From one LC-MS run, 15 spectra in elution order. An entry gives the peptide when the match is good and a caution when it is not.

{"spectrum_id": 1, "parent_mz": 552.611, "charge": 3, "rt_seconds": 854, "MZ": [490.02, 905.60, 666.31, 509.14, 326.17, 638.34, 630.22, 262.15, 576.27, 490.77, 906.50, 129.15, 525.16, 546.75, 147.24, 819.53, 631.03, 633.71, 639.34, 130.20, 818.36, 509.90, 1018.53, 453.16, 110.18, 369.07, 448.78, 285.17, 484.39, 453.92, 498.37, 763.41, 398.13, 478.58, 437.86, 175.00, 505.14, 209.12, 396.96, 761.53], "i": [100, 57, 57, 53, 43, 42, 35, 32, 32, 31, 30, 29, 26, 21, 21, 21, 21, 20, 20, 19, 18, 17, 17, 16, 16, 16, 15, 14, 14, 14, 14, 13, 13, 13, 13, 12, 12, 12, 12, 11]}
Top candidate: MGHAGAIISGGKGGAEDK [confident, 99%]
Formula: C68H114N22O24S
Theoretical neutral mass: 1654.8097 Da
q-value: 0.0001
Protein: Succinate--CoA ligase [ADP-forming] subunit alpha (sucD, A0AAX3WME1)
Residues: 249-266
Residues the ladder does not order: G5-A6, G11-K12, G13-A15
Assignments: 147.24 = y1, 262.15 = y2, 576.27 = y6, 761.53 = y8, 818.36 = y9, 905.60 = y10, 453.16 = y10++, 1018.53 = y11, 630.22 = y14++, 666.31 = y15++, 490.02 = y16+++, 509.14 = y17+++, 326.17 = b3, 525.16 = b6, 638.34 = b7, 633.71 = b15++, 129.15 = y1-H2O, 546.75 = parent-H2O+++, 110.18 = H immonium, 639.34 = b7 isotope, 906.50 = y10 isotope

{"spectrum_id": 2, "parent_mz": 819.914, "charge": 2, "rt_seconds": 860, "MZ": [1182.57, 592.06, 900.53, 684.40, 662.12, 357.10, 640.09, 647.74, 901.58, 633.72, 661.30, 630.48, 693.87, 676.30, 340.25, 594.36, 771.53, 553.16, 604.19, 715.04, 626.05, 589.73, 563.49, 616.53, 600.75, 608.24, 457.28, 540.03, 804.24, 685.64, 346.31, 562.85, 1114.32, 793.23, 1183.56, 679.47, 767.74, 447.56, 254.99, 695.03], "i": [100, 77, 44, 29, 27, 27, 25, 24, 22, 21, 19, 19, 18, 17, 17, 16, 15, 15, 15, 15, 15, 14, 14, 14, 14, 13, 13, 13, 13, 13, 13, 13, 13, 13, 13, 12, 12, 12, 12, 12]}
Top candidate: ALSGQPGGAPGGKGEAER [tentative, 60%]
Assignments: 900.53 = y9, 1182.57 = y13, 592.06 = y13++, 684.40 = y15++, 457.28 = b5, 540.03 = b13++, 357.10 = y3-H2O, 594.36 = b7-NH3, 901.58 = y9 isotope, 1183.56 = y13 isotope

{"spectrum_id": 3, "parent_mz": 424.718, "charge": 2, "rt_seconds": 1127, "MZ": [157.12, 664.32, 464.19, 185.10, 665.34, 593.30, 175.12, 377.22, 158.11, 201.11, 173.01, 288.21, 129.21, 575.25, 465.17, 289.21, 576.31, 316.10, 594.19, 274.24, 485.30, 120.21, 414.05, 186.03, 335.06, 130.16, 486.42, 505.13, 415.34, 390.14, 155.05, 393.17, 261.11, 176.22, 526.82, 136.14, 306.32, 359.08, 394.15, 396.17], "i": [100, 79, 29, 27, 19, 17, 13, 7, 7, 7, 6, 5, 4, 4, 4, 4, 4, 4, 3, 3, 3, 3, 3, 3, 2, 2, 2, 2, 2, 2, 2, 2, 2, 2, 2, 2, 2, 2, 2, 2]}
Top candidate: AIAESAMR [confident, 99%]
Formula: C34H61N11O12S
Theoretical neutral mass: 847.4222 Da
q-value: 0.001
Residues the ladder does not order: A1-I2, A6-M7
Assignments: 175.12 = y1, 377.22 = y3, 464.19 = y4, 593.30 = y5, 664.32 = y6, 185.10 = b2, 575.25 = y5-H2O, 157.12 = a2 or y1-H2O, 465.17 = y4 isotope, 594.19 = y5 isotope, 665.34 = y6 isotope

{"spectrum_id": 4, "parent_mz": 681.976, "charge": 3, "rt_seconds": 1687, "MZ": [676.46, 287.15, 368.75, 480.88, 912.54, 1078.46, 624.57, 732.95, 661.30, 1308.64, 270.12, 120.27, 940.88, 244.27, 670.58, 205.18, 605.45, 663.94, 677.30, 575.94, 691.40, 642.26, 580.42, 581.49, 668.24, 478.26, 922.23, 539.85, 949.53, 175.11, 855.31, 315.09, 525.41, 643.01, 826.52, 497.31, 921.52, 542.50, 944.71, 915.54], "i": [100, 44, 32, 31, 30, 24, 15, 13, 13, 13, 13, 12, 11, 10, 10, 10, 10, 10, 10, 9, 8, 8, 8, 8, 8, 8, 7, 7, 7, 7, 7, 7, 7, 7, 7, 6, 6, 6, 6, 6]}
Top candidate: FGGGGGGDRFGGGGGDRFGGGSR [leaning, 80%] or FGGGGDRFGGGGGGGDRFGGGSR [doubtful, 10%]
More than one peptide fits the precursor and some of the fragments.
Assignments, assuming the first: 175.11 = y1, 580.42 = y6, 368.75 = y7++, 642.26 = y14++, 480.88 = y15+++, 205.18 = b2, 605.45 = b8, 1308.64 = b16, 732.95 = b17++, 244.27 = y2-H2O or b3-H2O, 575.94 = y19+++ or b20+++, 676.46 = parent-H2O+++, 120.27 = F immonium

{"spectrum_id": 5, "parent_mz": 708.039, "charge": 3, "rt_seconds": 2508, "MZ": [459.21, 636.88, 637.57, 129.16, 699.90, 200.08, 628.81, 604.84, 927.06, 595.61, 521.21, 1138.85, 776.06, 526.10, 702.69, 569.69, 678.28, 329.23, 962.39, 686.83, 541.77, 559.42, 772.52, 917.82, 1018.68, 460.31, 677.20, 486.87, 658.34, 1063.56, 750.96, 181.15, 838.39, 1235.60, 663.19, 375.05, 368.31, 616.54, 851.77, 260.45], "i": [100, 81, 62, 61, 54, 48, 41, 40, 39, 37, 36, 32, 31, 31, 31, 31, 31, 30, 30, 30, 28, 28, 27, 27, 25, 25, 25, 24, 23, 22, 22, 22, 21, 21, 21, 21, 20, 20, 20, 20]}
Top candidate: AKATSIQVDASTVSDPEKFK [fairly confident, 90%]
Formula: C92H152N24O33
Theoretical neutral mass: 2121.0954 Da
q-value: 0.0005
Residues the ladder does not order: A1-K2, A3-S5, Q7-D9, T12-V13, S14-K20
Assignments: 526.10 = y9++, 569.69 = y10++, 604.84 = y11++, 776.06 = y14++, 962.39 = y18++, 200.08 = b2, 459.21 = b5, 636.88 = b13++, 129.16 = y1-H2O, 917.82 = y17-H2O++ or y17-NH3++, 460.31 = b5 isotope

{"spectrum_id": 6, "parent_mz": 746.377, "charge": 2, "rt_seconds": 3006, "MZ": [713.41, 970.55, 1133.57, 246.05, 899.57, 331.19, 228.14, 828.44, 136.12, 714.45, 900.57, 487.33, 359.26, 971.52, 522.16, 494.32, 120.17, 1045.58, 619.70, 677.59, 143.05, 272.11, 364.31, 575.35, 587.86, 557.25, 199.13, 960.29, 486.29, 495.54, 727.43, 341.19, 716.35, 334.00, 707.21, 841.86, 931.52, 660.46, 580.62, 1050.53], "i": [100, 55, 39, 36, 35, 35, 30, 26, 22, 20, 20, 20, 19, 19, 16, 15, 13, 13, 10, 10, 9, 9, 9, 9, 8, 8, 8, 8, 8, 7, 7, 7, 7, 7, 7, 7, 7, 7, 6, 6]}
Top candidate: STGLYAADPELQAR [confident, 98%]
Formula: C64H102N18O23
Theoretical neutral mass: 1490.7365 Da
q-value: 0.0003
Residues the ladder does not order: S1-L4, P9-E10, L11-R14
Assignments: 487.33 = y4, 713.41 = y6, 828.44 = y7, 899.57 = y8, 970.55 = y9, 1133.57 = y10, 359.26 = b4, 522.16 = b5, 341.19 = b4-H2O, 575.35 = b6-H2O, 331.19 = a4, 494.32 = a5, 228.14 = b3-H2O or y2-H2O, 246.05 = b3 or y2, 136.12 = Y immonium, 714.45 = y6 isotope, 900.57 = y8 isotope, 971.52 = y9 isotope

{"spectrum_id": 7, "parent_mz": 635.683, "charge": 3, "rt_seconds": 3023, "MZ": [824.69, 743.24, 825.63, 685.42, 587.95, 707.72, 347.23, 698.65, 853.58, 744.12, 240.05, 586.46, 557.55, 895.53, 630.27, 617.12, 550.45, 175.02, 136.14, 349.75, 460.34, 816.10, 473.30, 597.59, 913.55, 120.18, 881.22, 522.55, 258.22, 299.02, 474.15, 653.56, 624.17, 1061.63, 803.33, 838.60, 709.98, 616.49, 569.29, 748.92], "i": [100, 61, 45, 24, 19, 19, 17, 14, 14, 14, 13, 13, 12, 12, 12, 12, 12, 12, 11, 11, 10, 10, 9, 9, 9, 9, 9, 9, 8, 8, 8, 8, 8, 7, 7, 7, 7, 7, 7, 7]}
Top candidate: GSLYATRPTLFTHIATR [confident, 99%]
Formula: C86H137N25O24
Theoretical neutral mass: 1904.0268 Da
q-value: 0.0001
Residues the ladder does not order: T6-F11, A15-T16
Assignments: 175.02 = y1, 347.23 = y3, 460.34 = y4, 597.59 = y5, 349.75 = y6++, 707.72 = y12++, 743.24 = y13++, 824.69 = y14++, 881.22 = y15++, 587.95 = y15+++, 617.12 = y16+++, 258.22 = b3, 240.05 = b3-H2O, 698.65 = y6 or y12-H2O++, 120.18 = F immonium, 136.14 = Y immonium

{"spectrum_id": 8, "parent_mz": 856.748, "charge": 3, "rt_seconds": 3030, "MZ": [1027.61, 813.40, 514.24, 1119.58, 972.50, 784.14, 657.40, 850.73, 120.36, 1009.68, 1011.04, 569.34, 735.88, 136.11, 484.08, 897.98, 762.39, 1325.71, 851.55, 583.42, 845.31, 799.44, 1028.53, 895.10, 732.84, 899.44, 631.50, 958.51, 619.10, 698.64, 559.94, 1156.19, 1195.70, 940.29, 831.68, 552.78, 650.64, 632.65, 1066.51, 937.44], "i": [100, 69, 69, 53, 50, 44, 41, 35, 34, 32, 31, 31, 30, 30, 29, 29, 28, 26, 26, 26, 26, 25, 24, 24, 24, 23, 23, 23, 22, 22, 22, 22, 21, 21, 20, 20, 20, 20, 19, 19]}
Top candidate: GTREGDLADGFYMQPTVFKGHNK [tentative, 60%]
Assignments: 583.42 = y5, 1027.61 = y9, 514.24 = y9++, 972.50 = b10, 1119.58 = b11, 698.64 = b13-H2O++, 762.39 = b14-H2O++, 484.08 = y12+++ or b5-NH3, 850.73 = parent-H2O+++, 120.36 = F immonium, 136.11 = Y immonium, 1028.53 = y9 isotope

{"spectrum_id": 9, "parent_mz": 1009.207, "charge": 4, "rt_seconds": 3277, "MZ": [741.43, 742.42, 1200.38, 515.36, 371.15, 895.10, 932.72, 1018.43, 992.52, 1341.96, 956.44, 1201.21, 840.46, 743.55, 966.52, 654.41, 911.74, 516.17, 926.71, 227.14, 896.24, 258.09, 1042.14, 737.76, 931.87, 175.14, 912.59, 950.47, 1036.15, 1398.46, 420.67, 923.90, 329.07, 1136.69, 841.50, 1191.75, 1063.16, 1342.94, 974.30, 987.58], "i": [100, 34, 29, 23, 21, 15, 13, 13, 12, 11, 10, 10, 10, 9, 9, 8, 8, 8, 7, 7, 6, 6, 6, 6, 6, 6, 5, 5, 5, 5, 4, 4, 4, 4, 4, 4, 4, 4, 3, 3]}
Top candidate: SHDPSQEDPSQEGPSQGLQHEQPDALAADAAVPEPGADR [fairly confident, 90%]
Formula: C166H253N51O67
Theoretical neutral mass: 4032.7958 Da
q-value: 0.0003
Protein: Penicillin-binding protein (BK022_24560, A0A1S1P0Q0)
Residues: 2-40
Residues the ladder does not order: S1-A25, A28-D29, P33-E34, P35-D38
Assignments: 175.14 = y1, 515.36 = y5, 741.43 = y7, 371.15 = y7++, 840.46 = y8, 1341.96 = b25++, 895.10 = b25+++, 1398.46 = b26++, 932.72 = b26+++, 956.44 = b27+++, 1018.43 = b29+++, 516.17 = y5 isotope, 742.42 = y7 isotope, 841.50 = y8 isotope

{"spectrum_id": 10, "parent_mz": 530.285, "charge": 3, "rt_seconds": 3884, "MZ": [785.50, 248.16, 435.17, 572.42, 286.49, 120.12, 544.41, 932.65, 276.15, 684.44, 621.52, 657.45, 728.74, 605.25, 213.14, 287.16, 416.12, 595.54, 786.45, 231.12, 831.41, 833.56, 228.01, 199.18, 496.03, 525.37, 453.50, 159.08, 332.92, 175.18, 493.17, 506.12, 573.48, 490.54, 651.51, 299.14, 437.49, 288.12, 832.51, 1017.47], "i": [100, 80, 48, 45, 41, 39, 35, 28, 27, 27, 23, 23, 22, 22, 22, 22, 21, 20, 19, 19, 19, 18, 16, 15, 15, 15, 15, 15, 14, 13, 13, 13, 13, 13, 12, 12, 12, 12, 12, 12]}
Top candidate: LREGVEFWHFLR [confident, 99%]
Formula: C76H109N21O17
Theoretical neutral mass: 1587.8310 Da
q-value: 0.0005
Protein: Hopanoid biosynthesis associated radical SAM protein HpnJ (hpnJ, A0A1S1P5S0)
Residues: 457-468
Residues the ladder does not order: L1-E6, F10-L11
Assignments: 175.18 = y1, 435.17 = y3, 572.42 = y4, 286.49 = y4++, 453.50 = y6++, 684.44 = b6, 831.41 = b7, 416.12 = b7++, 1017.47 = b8, 651.51 = b10++ or y10-H2O++, 120.12 = F immonium, 159.08 = W immonium, 573.48 = y4 isotope, 832.51 = b7 isotope

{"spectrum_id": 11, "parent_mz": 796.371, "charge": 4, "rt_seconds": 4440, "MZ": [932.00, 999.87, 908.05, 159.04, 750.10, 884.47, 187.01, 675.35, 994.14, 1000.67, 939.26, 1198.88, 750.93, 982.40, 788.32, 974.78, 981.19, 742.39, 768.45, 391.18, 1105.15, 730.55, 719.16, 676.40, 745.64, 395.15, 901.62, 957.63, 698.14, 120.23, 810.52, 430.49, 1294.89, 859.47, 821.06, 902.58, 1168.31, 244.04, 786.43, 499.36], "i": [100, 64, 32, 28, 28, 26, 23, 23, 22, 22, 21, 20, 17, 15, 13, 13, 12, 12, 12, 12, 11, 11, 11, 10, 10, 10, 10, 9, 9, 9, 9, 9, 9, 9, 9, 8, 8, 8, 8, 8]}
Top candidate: DAGFAAFREEGGENLTSHATFDALSEHFR [fairly confident, 90%]
Formula: C139H200N40O47
Theoretical neutral mass: 3181.4490 Da
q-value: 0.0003
Protein: 4-alpha-glucanotransferase (KEC54_15260, A0AAX3W919)
Residues: 302-330
Residues the ladder does not order: D1-A2, F7-A19, T20-F21, S25-R29
Assignments: 675.35 = y5, 788.32 = y6, 859.47 = y7, 430.49 = y7++, 884.47 = y23+++, 908.05 = y24+++, 999.87 = y27+++, 187.01 = b2, 244.04 = b3, 391.18 = b4, 981.19 = b19++, 1105.15 = b21++, 159.04 = a2, 120.23 = F immonium, 676.40 = y5 isotope

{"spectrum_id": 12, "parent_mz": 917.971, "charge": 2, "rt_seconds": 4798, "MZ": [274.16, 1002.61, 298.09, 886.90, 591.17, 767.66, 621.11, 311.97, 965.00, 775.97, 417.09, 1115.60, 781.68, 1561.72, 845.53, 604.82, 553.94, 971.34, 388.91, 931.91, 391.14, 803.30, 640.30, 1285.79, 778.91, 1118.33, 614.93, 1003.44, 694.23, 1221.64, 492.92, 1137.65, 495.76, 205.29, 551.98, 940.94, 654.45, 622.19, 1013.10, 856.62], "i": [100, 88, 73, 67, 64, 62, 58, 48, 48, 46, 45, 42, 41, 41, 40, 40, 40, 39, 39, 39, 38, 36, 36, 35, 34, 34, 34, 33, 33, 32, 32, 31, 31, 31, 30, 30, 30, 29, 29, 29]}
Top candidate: TFETAAVLHDFTLDVR [fairly confident, 90%]
Formula: C83H127N21O26
Theoretical neutral mass: 1833.9261 Da
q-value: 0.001
Residues the ladder does not order: T1-A5, H9-D14, V15-R16
Assignments: 274.16 = y2, 1002.61 = y8, 1115.60 = y9, 1285.79 = y11, 621.11 = b6, 1561.72 = b14, 622.19 = b6 isotope, 1003.44 = y8 isotope

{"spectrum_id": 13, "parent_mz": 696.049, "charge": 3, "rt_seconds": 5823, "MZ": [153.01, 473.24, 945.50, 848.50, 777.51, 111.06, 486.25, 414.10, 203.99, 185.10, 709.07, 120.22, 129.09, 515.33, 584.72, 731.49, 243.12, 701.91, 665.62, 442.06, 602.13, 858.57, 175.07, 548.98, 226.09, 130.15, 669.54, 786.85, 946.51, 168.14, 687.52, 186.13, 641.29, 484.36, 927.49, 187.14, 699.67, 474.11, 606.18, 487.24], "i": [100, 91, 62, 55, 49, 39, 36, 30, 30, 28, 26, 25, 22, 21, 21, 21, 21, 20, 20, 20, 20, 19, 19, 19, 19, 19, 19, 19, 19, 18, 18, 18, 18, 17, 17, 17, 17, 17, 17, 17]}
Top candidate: LGGGAMLSIVELPAGAYPELK [fairly confident, 90%]
Formula: C95H156N22O28S
Theoretical neutral mass: 2085.1180 Da
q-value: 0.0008
Residues the ladder does not order: L1-S8, I9-L12, G15-Y17, P18-K21
Assignments: 486.25 = y4, 777.51 = y7, 848.50 = y8, 945.50 = y9, 473.24 = y9++, 687.52 = b8, 129.09 = y1-H2O, 243.12 = y2-NH3, 927.49 = y9-H2O, 153.01 = b2-H2O, 946.51 = y9 isotope

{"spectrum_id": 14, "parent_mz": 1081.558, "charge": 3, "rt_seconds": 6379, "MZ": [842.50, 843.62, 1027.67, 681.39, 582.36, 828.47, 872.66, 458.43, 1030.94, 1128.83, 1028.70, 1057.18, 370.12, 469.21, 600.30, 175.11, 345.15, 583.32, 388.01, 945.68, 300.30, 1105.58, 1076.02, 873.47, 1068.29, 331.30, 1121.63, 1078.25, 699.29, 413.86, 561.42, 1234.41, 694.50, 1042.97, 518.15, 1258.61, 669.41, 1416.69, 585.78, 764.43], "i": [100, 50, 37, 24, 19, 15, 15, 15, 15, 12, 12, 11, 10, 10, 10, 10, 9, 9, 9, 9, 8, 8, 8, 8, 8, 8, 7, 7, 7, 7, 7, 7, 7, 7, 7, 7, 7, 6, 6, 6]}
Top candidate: GTGGDLVVFVGDDLALSGAASEALGQPGTELVAR [fairly confident, 90%]
Formula: C140H228N38O50
Theoretical neutral mass: 3241.6467 Da
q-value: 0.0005
Protein: Probable cytosol aminopeptidase (pepA, A9VXD6)
Residues: 16-49
Residues the ladder does not order: G1-D5, L6-V7, F9-V10, G11-A15, L16-L24, G25-Q26, P27-E30, V32-A33
Assignments: 175.11 = y1, 345.15 = y3, 458.43 = y4, 842.50 = y8, 1027.67 = y10, 388.01 = b5, 600.30 = b7, 699.29 = b8, 945.68 = b10, 1416.69 = b15, 370.12 = b5-H2O, 582.36 = b7-H2O, 681.39 = b8-H2O, 1042.97 = b23-H2O++, 828.47 = b9-H2O or b18-H2O++, 583.32 = b7-H2O isotope, 843.62 = y8 isotope, 1028.70 = y10 isotope

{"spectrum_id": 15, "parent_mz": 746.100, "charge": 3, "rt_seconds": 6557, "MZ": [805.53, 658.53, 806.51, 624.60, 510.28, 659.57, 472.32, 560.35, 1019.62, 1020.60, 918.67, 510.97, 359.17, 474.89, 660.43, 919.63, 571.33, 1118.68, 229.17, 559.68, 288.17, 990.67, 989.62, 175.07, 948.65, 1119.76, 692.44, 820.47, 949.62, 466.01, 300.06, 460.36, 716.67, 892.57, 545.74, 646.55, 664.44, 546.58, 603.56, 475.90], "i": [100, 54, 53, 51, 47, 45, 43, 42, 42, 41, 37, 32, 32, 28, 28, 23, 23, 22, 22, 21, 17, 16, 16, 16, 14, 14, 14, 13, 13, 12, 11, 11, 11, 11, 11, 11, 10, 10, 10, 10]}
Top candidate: SAIGHLLGAAGAVEAIFSVLAIR [confident, 99%]
Formula: C102H170N28O28
Theoretical neutral mass: 2235.2739 Da
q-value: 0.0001
Residues the ladder does not order: S1-L7, G8-A9, A10-G11, V13-E14
Assignments: 175.07 = y1, 288.17 = y2, 359.17 = y3, 472.32 = y4, 571.33 = y5, 658.53 = y6, 805.53 = y7, 918.67 = y8, 989.62 = y9, 692.44 = b7, 820.47 = b9, 948.65 = b11, 474.89 = b11++, 1019.62 = b12, 510.28 = b12++, 624.60 = b14++, 716.67 = b16++, 466.01 = b11-H2O++ or b5, 559.68 = b13++ or y10++, 664.44 = a7 or y13-H2O++, 1118.68 = y10 or b13, 806.51 = y7 isotope, 919.63 = y8 isotope

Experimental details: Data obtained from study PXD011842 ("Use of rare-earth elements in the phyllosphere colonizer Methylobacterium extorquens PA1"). The sample is from Methylorubrum extorquens PA1. The study examines how rare-earth elements such as La3+ regulate methanol dehydrogenases and other proteins in the phyllosphere bacterium Methylobacterium extorquens PA1. Proteomes of bacteria recovered from Arabidopsis thaliana leaves (in planta) were compared with those of bacteria grown on plates, and La3+-regulated proteins were identified in defined media. Sample details: strain: PA1; material: bacterial cells. The peptides come from proteins digested with trypsin. Peptides were fragmented with HCD and the spectra were recorded on Orbitrap Fusion. The fragment scans are low resolution (about ±0.5 m/z).